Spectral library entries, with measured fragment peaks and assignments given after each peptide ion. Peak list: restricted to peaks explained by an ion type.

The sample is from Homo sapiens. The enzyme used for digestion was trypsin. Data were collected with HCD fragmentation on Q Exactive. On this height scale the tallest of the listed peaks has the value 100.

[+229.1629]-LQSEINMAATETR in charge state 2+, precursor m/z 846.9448
158.09	7	y1-NH3
175.12	26	y1
230.17	100	tag ion
259.14	14	y2-NH3
276.17	51	y2
315.26	23	a1
343.25	35	b1
471.31	24	b2
558.34	8	b3
648.33	5	y6
659.40	5	a4
687.39	34	b4
800.47	15	b5
914.51	32	b6
1006.50	7	y9
1045.55	13	b7
1116.59	5	b8
1222.57	14	y11
1288.68	5	b10
1333.61	15	y12-NH3
1350.63	8	y12
Estimated confidence: 0.99

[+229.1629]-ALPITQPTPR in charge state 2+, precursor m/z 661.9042
158.09	4	y1-NH3
171.11	5	internal PT-CO
175.12	10	y1
183.15	9	internal LP-CO
199.11	4	internal PT
211.14	5	internal LP
230.11	5	internal TQ
230.17	68	tag ion
255.15	41	y2-NH3
272.17	12	y2
273.21	32	a1
294.18	6	internal PIT-H2O
301.21	100	b1
312.19	4	internal PIT
386.30	22	a2
414.29	72	b2
440.25	7	internal PITQ
453.25	9	y4-NH3
470.27	12	y4
511.34	7	b3
581.30	4	y5-NH3
596.43	8	a4
598.33	4	y5
624.43	20	b4
652.90	4	p-H2O(2+)
699.38	10	y6
707.46	9	b5-H2O
725.48	13	b5
812.47	4	y7
825.54	4	a6
835.52	5	b6-H2O
853.54	20	b6
892.49	6	y8-NH3
909.52	75	y8
1022.60	21	y9
1051.64	4	b8
Estimated confidence: 0.99

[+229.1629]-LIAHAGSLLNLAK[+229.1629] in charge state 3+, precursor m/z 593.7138
200.14	3	internal LN-CO
216.10	4	internal AGS
228.13	8	internal LN
230.17	49	tag ion
315.26	7	a1
332.72	81	b4(2+)
343.25	13	b1
368.24	28	b5(2+)
376.28	58	y1
396.75	47	b6(2+)
428.34	3	a2
431.26	99	b7-H2O(2+)
440.27	43	b7(2+)
447.31	60	y2
456.34	23	b2
487.80	21	b8-H2O(2+)
496.81	7	b8(2+)
499.38	3	a3
527.38	100	b3
560.40	27	y3
610.37	3	b10(2+)
618.37	3	y10-NH3(2+)
636.44	4	a4
657.42	4	y4-NH3
664.44	15	b4
674.44	32	y4
787.52	16	y5
879.53	2	b7
1044.67	2	y8
Estimated confidence: 0.99

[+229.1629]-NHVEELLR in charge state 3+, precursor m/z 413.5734
158.09	14	y1-NH3
175.12	58	y1
201.12	3	internal VE-CO
215.14	4	internal EL-CO
229.12	3	internal VE
230.17	65	tag ion
241.14	18	b2(2+)
243.13	4	internal EL
259.09	10	internal EE
271.18	20	y2-NH3
288.20	10	y2
290.67	5	b3(2+)
316.22	20	a1
344.21	100	b1
354.16	4	internal EEL-H2O
372.18	8	internal EEL
419.72	3	b5(2+)
453.28	50	a2
464.25	19	b2-NH3
481.27	79	b2
512.32	4	y4-H2O
530.33	20	y4
641.36	13	y5-H2O
659.37	59	y5
758.44	12	y6
Estimated confidence: 0.99